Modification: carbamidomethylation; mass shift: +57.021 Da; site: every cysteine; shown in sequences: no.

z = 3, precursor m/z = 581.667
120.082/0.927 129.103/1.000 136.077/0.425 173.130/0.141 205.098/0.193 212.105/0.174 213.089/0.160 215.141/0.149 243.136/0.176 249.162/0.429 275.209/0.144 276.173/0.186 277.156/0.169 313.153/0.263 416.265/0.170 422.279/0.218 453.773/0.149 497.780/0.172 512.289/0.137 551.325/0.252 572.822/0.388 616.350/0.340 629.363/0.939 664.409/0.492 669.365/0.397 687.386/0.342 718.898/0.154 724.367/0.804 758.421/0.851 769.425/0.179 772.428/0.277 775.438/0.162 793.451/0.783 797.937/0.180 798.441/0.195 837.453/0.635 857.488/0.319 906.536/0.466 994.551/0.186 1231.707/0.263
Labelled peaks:
- y1-H2O, 129.103
- immonium F, 120.082
- b7, 724.367
- y6, 793.451
- b8, 837.453
- y5, 664.409
- y7, 906.536
- y10 2+, 616.350
- y13 2+, 772.428
- y10, 1231.707
- internal PNT, 313.153
- y4, 551.325
- y3, 422.279
- internal FK, 276.173
- internal LE, 243.136
- internal PN, 212.105
- y6-H2O, 775.438
- internal PD, 213.089
- y7 2+, 453.773
- internal LE-CO, 215.141
- y2, 275.209
- b5, 512.289
Candidate peptides:
  KAPNTPDILEIEFKK [99%]
Modified residues: none | Chemical formula: C80H131N19O24 | Calculated mass: 1741.9614 Da | Source protein: Argininosuccinate synthase (ASS1, P00966) | Position in protein: 215-229 | Species: Homo sapiens | Observed mass: 1741.979 Da | Order taken from the database: K1-A2, P3-T5, P6-D7

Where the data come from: Sample: Homo sapiens. Fragmentation type: HCD.